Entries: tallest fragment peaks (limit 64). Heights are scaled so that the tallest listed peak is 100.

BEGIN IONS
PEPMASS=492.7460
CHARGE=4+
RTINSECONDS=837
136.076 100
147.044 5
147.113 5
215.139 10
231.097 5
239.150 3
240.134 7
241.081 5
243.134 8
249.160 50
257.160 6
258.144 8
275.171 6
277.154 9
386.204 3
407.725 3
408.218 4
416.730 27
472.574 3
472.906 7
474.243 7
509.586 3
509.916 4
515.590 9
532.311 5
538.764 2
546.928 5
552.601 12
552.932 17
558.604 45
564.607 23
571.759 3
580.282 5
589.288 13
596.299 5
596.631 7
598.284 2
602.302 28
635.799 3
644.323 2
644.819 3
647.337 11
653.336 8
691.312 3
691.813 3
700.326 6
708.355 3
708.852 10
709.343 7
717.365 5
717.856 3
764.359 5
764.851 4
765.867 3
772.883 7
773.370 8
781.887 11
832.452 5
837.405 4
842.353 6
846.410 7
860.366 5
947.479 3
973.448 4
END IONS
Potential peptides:
1. YLEEQKTEN[Deamidated]GKDKEQK, probability 99%
Mods: deamidation on N9 | Molecular formula: C83H134N22O33 | Monoisotopic mass: 1966.9484 Da | Share of listed intensity explained: 67% | Observed mass: 1966.955 Da | Residues the ladder does not order: G10-K11, K13-E14
Annotation: imm(Y) (136.076); y1 (147.113); LE-CO internal (215.139); TE internal (231.097); LE internal (243.134); a2 (249.160); y2-H2O (257.160); y2-NH3 (258.144); y2 (275.171); b2 (277.154); y3-H2O (386.204); y7-H2O^2 (407.725); y7-NH3^2 (408.218); y7^2 (416.730); y8^2 (474.243); y4 (532.311); y9^2 (538.764); y14^3 (564.607); y10-H2O^2 (580.282); y10^2 (589.288); y15^3 (602.302); y11-NH3^2 (644.819); y5 (647.337); y11^2 (653.336); y12-H2O^2 (708.355); y12-NH3^2 (708.852); y12^2 (717.365); y13-H2O^2 (772.883); y13^2 (781.887); y7 (832.452); y14-H2O^2 (837.405); y14^2 (846.410); y8 (947.479)

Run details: Sample species: Homo sapiens. Recorded for this sample: strain: HEK293T; material: cells. Protease used: trypsin. Fragmentation type: HCD.